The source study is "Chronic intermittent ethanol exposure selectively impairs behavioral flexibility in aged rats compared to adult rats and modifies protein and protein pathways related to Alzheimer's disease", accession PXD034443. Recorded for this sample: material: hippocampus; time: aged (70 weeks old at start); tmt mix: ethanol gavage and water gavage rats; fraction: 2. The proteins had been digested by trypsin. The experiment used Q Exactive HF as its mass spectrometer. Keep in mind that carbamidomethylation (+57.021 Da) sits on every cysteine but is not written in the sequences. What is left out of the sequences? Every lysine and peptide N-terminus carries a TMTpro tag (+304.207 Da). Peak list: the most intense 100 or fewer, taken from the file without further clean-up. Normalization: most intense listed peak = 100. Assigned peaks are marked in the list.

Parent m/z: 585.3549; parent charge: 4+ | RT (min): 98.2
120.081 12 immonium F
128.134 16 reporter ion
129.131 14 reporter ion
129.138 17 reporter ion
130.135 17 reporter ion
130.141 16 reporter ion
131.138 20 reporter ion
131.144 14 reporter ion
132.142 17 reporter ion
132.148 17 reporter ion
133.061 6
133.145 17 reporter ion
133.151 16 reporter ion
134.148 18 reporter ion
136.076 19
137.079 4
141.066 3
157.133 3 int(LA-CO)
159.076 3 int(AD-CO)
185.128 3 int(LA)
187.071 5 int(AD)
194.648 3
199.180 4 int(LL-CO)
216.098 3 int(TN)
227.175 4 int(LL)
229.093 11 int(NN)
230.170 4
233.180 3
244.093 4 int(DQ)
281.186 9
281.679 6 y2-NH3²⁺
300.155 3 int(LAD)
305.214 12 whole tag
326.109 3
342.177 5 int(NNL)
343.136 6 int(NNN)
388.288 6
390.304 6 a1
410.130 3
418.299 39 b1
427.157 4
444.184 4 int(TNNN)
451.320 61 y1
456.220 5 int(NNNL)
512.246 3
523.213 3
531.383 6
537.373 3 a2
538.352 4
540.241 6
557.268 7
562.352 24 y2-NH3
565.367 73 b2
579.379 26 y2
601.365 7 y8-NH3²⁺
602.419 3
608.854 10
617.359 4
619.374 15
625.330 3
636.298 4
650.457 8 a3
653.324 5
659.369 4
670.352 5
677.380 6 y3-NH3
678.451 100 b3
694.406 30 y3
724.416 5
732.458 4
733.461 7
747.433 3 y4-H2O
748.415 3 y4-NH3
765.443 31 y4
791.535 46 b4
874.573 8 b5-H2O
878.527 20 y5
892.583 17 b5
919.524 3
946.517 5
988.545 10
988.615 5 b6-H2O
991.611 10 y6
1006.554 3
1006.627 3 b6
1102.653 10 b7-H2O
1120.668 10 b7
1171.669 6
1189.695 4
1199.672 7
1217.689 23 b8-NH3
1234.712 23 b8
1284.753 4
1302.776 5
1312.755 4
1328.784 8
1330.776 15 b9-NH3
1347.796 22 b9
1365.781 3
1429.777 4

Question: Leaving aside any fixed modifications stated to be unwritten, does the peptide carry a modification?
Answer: No modifications to list.

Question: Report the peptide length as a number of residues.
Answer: Residues: 15.

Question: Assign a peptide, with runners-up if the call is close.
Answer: IFLLTNNNLLLADQK (99%)

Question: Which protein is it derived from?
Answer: Unconventional myosin-Ib (Myo1b, Q05096), residues 1007 to 1021.

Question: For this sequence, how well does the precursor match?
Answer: The expected m/z is 585.3552, making the error -0.5 ppm.

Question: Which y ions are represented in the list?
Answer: y1, y2, y3, y4, y5 and y6.

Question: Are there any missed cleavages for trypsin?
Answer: No site was missed.